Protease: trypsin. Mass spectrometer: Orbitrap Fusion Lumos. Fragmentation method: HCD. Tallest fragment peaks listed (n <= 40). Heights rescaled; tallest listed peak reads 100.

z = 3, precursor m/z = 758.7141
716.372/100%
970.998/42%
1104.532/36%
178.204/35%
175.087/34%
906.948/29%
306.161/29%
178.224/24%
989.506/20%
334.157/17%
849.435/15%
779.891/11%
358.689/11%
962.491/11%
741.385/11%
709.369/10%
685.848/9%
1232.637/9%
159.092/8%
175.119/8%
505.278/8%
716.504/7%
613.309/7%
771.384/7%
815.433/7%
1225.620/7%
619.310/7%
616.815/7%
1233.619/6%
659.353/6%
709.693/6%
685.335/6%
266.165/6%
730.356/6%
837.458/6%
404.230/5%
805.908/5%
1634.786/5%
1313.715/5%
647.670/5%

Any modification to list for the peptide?
The answer is no.

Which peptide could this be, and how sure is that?
FWKDSLQHKDSSVPNTGTAR
Confidence in the match: almost certain
Alternative assignments: nothing close

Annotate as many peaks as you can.
159.092 = imm. W | 175.119 = y1 | 266.165 = int HK | 306.161 = a2 | 334.157 = b2 | 358.689 = y7 2+ | 404.230 = y4 | 505.278 = y5 | 616.815 = y12 2+ | 619.310 = y6 | 647.670 = y18 3+ | 685.335 = y13 2+ | 709.693 = y19 3+ | 716.372 = y7 | 730.356 = b12 2+ | 771.384 = b13-NH3 2+ | 779.891 = b13 2+ | 805.908 = y15 2+ | 815.433 = y8 | 849.435 = y16 2+ | 906.948 = y17 2+ | 962.491 = y18-NH3 2+ | 970.998 = y18 2+ | 989.506 = y10 | 1104.532 = y11 | 1232.637 = y12